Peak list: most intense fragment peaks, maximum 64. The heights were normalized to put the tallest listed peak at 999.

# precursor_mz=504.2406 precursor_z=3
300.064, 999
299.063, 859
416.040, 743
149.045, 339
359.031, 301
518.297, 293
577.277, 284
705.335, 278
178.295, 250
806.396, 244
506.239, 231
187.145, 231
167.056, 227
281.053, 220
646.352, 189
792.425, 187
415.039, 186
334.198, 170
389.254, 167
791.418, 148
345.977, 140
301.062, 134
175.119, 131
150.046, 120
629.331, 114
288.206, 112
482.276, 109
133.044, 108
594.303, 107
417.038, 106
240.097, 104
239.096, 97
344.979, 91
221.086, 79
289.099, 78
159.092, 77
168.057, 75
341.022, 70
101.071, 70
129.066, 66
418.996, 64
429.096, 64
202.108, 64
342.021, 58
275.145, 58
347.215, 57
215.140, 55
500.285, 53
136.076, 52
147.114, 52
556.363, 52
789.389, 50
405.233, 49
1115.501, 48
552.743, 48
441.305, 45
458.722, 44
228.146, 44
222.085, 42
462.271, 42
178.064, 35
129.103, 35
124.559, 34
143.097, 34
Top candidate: ARYN(deam)AQC(cam)QETIR (confidence 98%)
Modifications: deamidation on N4 and carbamidomethylation on C7
Formula: C61H99N21O22S
Calculated mass: 1509.6994 Da
Matched intensity: 25%
Bond coverage: 9 of 11
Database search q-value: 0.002
Protein match: Midkine (MDK, P21741)
Taxon: Homo sapiens
Precursor neutral mass: 1509.700 Da
Residues whose order the peaks leave open: A1-R2, Y3-N4
Peak identities:
imm. Q: 101.071
imm. C(cam): 133.044
imm. Y: 136.076
y1: 175.119
b2: 228.146
y2: 288.206
y3: 389.254
y7-H2O++: 458.722
y4-H2O: 500.285
b4: 506.239
y4: 518.297
b5: 577.277
y5-NH3: 629.331
y5: 646.352
b6: 705.335
y6: 806.396

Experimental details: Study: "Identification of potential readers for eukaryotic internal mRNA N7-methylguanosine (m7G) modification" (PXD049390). The sample comes from Homo sapiens. The study looks for proteins that preferentially bind internal N7-methylguanosine (m7G) in mRNA. Biotinylated in vitro transcribed RNA probes carrying unmodified G or m7G were incubated with HepG2 cell lysate, and the streptavidin pull-downs were analysed by gel-fractionated protein mass spectrometry, one sample per probe split into 10 gel bands. Experimental condition: strain: HepG2; material: cell lysate; extract: biotinylated RNA probe streptavidin pull-down; fraction: gel band 09. Proteolysis was carried out with trypsin. The mass spectrometer used for acquisition was Orbitrap Fusion Lumos.